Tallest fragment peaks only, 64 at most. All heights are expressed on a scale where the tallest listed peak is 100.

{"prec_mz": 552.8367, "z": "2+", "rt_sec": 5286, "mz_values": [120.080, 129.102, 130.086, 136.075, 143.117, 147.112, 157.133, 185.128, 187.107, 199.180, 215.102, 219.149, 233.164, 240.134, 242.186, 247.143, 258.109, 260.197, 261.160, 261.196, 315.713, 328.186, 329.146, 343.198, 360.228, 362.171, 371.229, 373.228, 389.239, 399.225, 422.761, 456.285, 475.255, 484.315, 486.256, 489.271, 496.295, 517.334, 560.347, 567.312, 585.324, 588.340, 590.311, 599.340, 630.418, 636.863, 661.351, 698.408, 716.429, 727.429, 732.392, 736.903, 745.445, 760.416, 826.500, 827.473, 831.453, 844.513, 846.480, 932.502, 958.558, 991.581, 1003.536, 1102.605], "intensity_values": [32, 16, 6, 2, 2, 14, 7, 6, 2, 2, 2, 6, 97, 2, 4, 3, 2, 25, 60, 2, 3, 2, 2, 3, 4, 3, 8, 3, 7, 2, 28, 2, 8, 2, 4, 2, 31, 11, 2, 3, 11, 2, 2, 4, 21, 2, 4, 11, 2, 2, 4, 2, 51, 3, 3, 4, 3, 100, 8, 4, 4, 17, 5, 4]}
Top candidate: LFVDIKEIK (99%)
Modifications: none | Theoretical neutral mass: 1103.6590 Da | Measured neutral mass: 1103.659 Da
Assignments:
  120.080 Imm-F
  129.102 y1-H2O
  130.086 y1-NH3
  147.112 y1
  187.107 internal VD-CO
  215.102 internal VD
  219.149 internal FV-CO
  233.164 a2
  242.186 y2-H2O
  247.143 internal FV
  260.197 y2
  261.160 b2
  315.713 y5^2
  328.186 internal VDI
  360.228 b3
  362.171 internal FVD
  371.229 y3-H2O
  373.228 y6^2
  389.239 y3
  422.761 y7^2
  475.255 b4
  484.315 internal IKEI
  486.256 internal DIKE
  496.295 y8^2
  517.334 y4
  560.347 a5
  588.340 b5
  630.418 y5
  716.429 b6
  727.429 y6-H2O
  745.445 y6
  826.500 y7-H2O
  827.473 b7-H2O
  844.513 y7
  958.558 b8
  991.581 y8

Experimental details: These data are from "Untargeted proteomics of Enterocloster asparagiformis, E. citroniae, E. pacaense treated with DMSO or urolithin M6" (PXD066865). Experimental condition: material: cell lysate; treatment: vehicle (DMSO); time: 4 h. Enzymatic digestion was performed using trypsin. Analysis was carried out on Orbitrap Fusion.